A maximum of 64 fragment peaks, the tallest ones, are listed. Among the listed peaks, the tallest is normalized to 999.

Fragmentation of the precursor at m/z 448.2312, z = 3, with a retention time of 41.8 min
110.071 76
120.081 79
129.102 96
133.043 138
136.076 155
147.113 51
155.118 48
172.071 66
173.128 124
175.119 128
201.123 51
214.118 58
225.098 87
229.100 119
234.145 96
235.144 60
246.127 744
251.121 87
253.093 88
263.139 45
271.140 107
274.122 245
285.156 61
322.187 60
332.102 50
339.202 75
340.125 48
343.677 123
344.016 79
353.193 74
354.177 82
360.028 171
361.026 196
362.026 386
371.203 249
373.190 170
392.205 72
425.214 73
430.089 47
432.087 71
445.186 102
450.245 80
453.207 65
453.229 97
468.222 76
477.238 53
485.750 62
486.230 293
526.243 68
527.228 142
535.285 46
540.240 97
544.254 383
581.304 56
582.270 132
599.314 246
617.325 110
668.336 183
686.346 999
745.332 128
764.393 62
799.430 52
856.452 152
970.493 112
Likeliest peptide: C[+57.0215]LVNGLSLDHSK
How sure: 99%
Mods: carbamidomethylation on C1 | Calculated monoisotopic mass: 1341.6711 Da | Error: +0.5 ppm | Matched intensity: 67% | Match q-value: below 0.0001 | Protein match: Amyloid beta precursor protein binding family B member 1 (APBB1, O00213) | Position in protein: 511-522 | Organism: Homo sapiens | Measured neutral mass: 1341.672 Da | Order taken from the database: C1-L2
Explained peaks:
110.071 76 imm H
120.081 79 unassigned
129.102 96 y1-H2O
133.043 138 a1
136.076 155 unassigned
147.113 51 y1
155.118 48 unassigned
172.071 66 int(NG)
173.128 124 int(LS-CO)
175.119 128 unassigned
201.123 51 int(LS)
214.118 58 int(VN)
225.098 87 int(HS)
229.100 119 unassigned
234.145 96 y2
235.144 60 unassigned
246.127 744 a2
251.121 87 unassigned
253.093 88 int(DH)
263.139 45 unassigned
271.140 107 int(VNG)
274.122 245 b2
285.156 61 int(NGL)
322.187 60 unassigned
332.102 50 unassigned
339.202 75 unassigned
340.125 48 int(DHS)
343.677 123 y6 2+
344.016 79 unassigned
353.193 74 y3-H2O
354.177 82 y3-NH3
360.028 171 unassigned
361.026 196 unassigned
362.026 386 unassigned
371.203 249 y3
373.190 170 b3
392.205 72 unassigned
425.214 73 unassigned
430.089 47 unassigned
432.087 71 unassigned
445.186 102 unassigned
450.245 80 unassigned
453.207 65 int(SLDH)
453.229 97 unassigned
468.222 76 y4-H2O
477.238 53 y9-NH3 2+
485.750 62 y9 2+
486.230 293 y4
526.243 68 b5-H2O
527.228 142 b5-NH3
535.285 46 y10 2+
540.240 97 unassigned
544.254 383 b5
581.304 56 y5-H2O
582.270 132 unassigned
599.314 246 y5
617.325 110 unassigned
668.336 183 y6-H2O
686.346 999 y6
745.332 128 unassigned
764.393 62 unassigned
799.430 52 y7
856.452 152 y8
970.493 112 y9

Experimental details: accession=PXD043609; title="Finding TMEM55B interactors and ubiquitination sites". Material from Homo sapiens was analysed. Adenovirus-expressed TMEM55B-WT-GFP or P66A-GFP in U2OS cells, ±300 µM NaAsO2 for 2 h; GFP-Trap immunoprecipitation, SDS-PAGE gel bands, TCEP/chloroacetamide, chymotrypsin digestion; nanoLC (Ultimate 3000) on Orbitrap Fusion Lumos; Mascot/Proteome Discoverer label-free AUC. The sample: strain: U2OS; material: cells; genotype: overexpression of TMEM55B-GFP; extract: GFP immunoprecipitation, gel bands. Fragmentation: HCD; instrument: Orbitrap Fusion Lumos.